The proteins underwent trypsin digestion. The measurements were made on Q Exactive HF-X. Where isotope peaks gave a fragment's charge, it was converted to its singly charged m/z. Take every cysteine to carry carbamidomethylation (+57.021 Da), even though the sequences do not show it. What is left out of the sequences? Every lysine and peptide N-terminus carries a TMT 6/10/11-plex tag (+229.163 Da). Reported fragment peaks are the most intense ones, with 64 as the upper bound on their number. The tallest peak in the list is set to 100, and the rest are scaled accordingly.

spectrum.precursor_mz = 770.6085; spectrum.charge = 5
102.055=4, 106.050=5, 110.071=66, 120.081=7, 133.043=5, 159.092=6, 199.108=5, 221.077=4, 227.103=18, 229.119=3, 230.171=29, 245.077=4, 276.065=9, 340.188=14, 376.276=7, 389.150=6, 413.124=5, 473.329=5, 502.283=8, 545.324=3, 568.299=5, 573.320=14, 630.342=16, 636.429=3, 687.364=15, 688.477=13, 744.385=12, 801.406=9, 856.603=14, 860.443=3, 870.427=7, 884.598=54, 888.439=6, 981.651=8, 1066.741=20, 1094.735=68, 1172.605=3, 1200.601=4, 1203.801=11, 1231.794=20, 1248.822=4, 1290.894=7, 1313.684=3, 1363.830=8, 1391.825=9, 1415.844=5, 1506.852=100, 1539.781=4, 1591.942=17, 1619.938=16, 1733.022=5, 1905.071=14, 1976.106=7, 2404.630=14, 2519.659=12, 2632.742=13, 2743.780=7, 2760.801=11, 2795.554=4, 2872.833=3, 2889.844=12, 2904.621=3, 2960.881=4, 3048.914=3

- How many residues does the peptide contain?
  27 residues long.

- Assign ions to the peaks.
    102.055 immonium E
  106.050 y1
  110.071 immonium H
  120.081 immonium F
  133.043 immonium C(cam)
  159.092 immonium W
  199.108 internal-PE-CO
  221.077 y2
  227.103 internal-PE
  229.119 internal-DI
  230.171 intact tag
  245.077 internal-DE
  276.065 internal-CD
  340.188 internal-PEI
  389.150 internal-CDI
  413.124 internal-HCD
  568.299 internal-PEILD
  688.477 b2
  856.603 a4
  884.598 b4
  981.651 b5
  1066.741 a6
  1094.735 b6
  1203.801 a7
  1231.794 b7
  1363.830 a8
  1391.825 b8
  1506.852 b9
  1591.942 a10
  1619.938 b10
  1733.022 b11
  1905.071 b13
  1976.106 b14
  2795.554 b18

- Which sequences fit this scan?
  TKPVPLHCDIIGDAFWKEHPEILDEDS - confident

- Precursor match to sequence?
  The m/z calculates to 770.6085, so the error is -0.1 ppm.